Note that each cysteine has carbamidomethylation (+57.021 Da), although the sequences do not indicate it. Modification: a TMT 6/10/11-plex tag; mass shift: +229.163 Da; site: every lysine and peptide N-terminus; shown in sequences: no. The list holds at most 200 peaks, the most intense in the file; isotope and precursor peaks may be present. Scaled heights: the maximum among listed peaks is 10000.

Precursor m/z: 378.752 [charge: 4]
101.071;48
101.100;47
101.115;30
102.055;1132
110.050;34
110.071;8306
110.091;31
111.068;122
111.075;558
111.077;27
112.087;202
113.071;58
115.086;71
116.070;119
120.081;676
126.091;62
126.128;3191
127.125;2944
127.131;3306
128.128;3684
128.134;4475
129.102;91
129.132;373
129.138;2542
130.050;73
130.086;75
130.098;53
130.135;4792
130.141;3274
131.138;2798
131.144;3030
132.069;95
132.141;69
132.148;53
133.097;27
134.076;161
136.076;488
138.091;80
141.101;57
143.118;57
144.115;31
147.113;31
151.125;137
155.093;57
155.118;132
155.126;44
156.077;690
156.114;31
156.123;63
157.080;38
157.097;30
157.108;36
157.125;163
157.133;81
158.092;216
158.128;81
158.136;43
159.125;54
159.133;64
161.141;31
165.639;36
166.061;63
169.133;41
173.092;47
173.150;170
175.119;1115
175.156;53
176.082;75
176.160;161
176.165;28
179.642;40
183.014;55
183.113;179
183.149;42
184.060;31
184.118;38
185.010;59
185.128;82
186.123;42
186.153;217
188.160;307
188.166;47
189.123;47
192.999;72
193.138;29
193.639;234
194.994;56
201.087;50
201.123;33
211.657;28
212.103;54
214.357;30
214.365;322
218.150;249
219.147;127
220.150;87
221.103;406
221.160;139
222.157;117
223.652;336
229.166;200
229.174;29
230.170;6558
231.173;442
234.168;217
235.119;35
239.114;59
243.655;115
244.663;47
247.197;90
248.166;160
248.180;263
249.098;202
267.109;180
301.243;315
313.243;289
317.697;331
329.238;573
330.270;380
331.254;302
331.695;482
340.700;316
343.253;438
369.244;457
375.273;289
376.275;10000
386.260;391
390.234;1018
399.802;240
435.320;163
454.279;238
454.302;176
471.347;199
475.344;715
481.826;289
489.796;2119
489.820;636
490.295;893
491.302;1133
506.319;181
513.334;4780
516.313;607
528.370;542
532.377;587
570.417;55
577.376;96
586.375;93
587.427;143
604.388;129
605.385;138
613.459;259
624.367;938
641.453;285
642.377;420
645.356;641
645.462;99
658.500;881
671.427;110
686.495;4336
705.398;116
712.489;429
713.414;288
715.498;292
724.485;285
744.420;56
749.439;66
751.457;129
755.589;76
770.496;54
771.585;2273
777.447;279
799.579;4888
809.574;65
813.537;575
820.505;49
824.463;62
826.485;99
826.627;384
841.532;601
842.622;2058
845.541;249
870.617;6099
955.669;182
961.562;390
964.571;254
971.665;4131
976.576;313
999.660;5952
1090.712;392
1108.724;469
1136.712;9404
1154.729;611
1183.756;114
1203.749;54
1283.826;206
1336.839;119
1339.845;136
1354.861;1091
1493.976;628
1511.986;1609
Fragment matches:
| m/z | ion |
|---|---|
| 102.055 | immonium E |
| 110.071 | immonium H |
| 111.075 | immonium H 13C |
| 126.128 | tag reporter |
| 127.125 | tag reporter |
| 127.131 | tag reporter |
| 128.128 | tag reporter |
| 128.134 | tag reporter |
| 129.132 | tag reporter |
| 129.138 | tag reporter |
| 130.135 | tag reporter |
| 130.141 | tag reporter |
| 131.138 | tag reporter |
| 131.144 | tag reporter |
| 132.141 | tag reporter 13C |
| 132.148 | tag reporter 13C |
| 157.133 | internal-LA-CO |
| 173.092 | internal-AE-CO |
| 185.128 | internal-LA |
| 201.087 | internal-AE |
| 230.170 | intact tag |
| 231.173 | intact tag 13C |
| 239.114 | internal-EH-CO |
| 249.098 | internal-EH-H2O |
| 267.109 | internal-EH |
| 301.243 | a(1) |
| 329.238 | b(1) |
| 376.275 | y(1) |
| 471.347 | internal-KL |
| 513.334 | y(2) |
| 624.367 | y(3)-H2O |
| 642.377 | y(3) |
| 658.500 | a(2) |
| 671.427 | internal-KLAE |
| 686.495 | b(2) |
| 713.414 | y(4) |
| 771.585 | a(3) |
| 799.579 | b(3) |
| 842.622 | a(4) |
| 870.617 | b(4) |
| 971.665 | a(5) |
| 999.660 | b(5) |
| 1108.724 | a(6) |
| 1136.712 | b(6) |
| 1183.756 | y(6) |
| 1511.986 | prec |
Putative peptide: VKLAEHK (confidence 99%)
Monoisotopic mass: 1510.9804 Da; Cleavages seen: 6 of 6; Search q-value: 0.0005; From protein: Trifunctional purine biosynthetic protein adenosine-3 (GART, P22102); Location: 976-982; Protein's organism: Homo sapiens

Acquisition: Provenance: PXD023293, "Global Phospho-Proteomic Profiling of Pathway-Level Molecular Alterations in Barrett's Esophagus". The sample analysed here came from Homo sapiens. Sample details: material: esophageal biopsy; multiplexed: Barrett's esophagus, paired adjacent normal and non-Barrett's control biopsies. Protease: trypsin. Measured on Q Exactive HF-X. These are deconvoluted peaks, so an ion of higher charge, the precursor included, can appear at its 1+ m/z.